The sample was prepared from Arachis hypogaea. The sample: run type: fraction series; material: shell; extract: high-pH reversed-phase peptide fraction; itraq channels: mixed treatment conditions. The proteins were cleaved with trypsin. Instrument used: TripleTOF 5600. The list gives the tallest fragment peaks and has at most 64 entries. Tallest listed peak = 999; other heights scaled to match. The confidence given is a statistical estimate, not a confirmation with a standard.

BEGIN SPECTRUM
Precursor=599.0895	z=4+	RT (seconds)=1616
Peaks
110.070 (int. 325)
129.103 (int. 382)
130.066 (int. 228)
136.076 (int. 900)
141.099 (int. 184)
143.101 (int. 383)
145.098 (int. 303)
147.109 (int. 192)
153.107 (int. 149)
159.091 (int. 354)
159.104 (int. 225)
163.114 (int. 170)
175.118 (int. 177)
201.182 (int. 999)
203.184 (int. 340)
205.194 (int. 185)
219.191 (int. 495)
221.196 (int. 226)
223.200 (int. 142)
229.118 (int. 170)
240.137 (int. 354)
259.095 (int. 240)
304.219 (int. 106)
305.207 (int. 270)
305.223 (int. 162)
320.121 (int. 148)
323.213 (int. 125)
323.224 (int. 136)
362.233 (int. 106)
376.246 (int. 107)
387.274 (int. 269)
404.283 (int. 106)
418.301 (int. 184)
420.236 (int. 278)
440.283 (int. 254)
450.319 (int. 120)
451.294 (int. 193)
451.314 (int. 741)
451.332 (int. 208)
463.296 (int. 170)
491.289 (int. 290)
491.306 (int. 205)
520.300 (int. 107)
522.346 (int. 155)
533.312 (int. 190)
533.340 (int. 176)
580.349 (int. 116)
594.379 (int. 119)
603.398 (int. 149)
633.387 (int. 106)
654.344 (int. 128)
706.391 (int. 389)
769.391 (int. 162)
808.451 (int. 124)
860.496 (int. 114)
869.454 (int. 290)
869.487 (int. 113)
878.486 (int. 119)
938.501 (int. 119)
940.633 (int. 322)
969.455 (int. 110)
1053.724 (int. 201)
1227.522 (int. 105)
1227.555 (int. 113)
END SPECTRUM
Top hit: (+304.21)-WYN(+0.98)AEEEILGK(+304.21)K(+304.21)
Match probability: 0.98
Modified residues: an iTRAQ 8-plex tag on the N-terminus, deamidation on N3, an iTRAQ 8-plex tag on K11 and an iTRAQ 8-plex tag on K12 | Chemical formula: C89[13C]21H173N24[15N]3O31 | Error: -4.9 ppm | Share of listed intensity explained: 24% | Cleavages seen: 8 of 11 | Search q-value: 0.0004 | Order not fixed by the main ion series: A4-E5, G10-K11
Peaks accounted for: immonium Y 136.08; immonium W 159.09; y1 451.31; a1 463.30; b1 491.29; b2 654.34; b3 769.39; y3 940.63; b5 969.46; y4 1053.72; b7 1227.56